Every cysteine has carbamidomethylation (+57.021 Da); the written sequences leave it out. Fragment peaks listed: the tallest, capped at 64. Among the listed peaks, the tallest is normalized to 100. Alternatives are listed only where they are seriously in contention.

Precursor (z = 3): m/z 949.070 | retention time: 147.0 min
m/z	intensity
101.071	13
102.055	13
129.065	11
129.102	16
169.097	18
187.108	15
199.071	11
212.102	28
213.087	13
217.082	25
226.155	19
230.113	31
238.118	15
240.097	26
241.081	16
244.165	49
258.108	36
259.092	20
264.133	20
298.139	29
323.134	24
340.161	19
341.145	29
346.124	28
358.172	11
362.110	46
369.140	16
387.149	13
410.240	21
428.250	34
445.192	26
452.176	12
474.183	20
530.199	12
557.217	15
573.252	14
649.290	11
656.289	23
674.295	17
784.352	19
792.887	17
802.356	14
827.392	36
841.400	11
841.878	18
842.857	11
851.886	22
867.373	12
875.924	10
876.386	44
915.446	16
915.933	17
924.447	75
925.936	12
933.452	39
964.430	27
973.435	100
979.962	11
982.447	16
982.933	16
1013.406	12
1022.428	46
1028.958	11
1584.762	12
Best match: VSEEQTQPPS(ph)PAGAGMSTAMGRS(ph)PSPK
Confidence: tentative
Also possible: VSEEQTQPPS(ph)PAGAGMS(ph)TAMGRSPSPK [speculative]; VSEEQTQPPS(ph)PAGAGMST(ph)AMGRSPSPK [speculative]; VSEEQTQPPS(ph)PAGAGMSTAMGRSPS(ph)PK [speculative]
Protein: Gamma-interferon-inducible protein 16 (IFI16, Q16666) | Precursor neutral mass: 2844.188 Da
What each peak is, assuming the first:
101.071	13	Q immonium
102.055	13	E immonium
129.065	11	none
129.102	16	y(1)-H2O
169.097	18	b(2)-H2O
187.108	15	b(2)
199.071	11	none
212.102	28	none
213.087	13	none
217.082	25	none
226.155	19	y(2)-H2O
230.113	31	none
238.118	15	none
240.097	26	none
241.081	16	none
244.165	49	y(2)
258.108	36	none
259.092	20	none
264.133	20	none
298.139	29	b(3)-H2O
323.134	24	none
340.161	19	internal-QTQ-H2O
341.145	29	none
346.124	28	internal-SEE
358.172	11	internal-QTQ
362.110	46	internal-PPS(ph)
369.140	16	internal-EEQ-H2O
387.149	13	internal-EEQ
410.240	21	y(4)-H2O
428.250	34	y(4)
445.192	26	b(4)
452.176	12	none
474.183	20	internal-SEEQ
530.199	12	internal-PPS(ph)PA
557.217	15	none
573.252	14	b(5)
649.290	11	none
656.289	23	b(6)-H2O
674.295	17	b(6)
784.352	19	b(7)-H2O
792.887	17	y(17)-H3PO4²⁺
802.356	14	b(7)
827.392	36	none
841.400	11	none
841.878	18	y(17)²⁺
842.857	11	none
851.886	22	none
867.373	12	none
875.924	10	none
876.386	44	y(18)-H3PO4²⁺
915.446	16	none
915.933	17	none
924.447	75	none
925.936	12	none
933.452	39	none
964.430	27	none
973.435	100	y(20)-H3PO4²⁺
979.962	11	none
982.447	16	none
982.933	16	none
1013.406	12	none
1022.428	46	y(20)²⁺
1028.958	11	none
1584.762	12	y(17)-H3PO4

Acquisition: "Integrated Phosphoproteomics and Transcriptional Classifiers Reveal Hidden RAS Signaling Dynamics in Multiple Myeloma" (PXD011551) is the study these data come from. Source organism: Homo sapiens. Conditions of this sample: health: multiple myeloma; strain: AMO-1; extract: phosphopeptide enrichment (Fe3+-IMAC). Proteins were proteolysed with trypsin. Instrument used: Q Exactive Plus. Fragmentation used: HCD.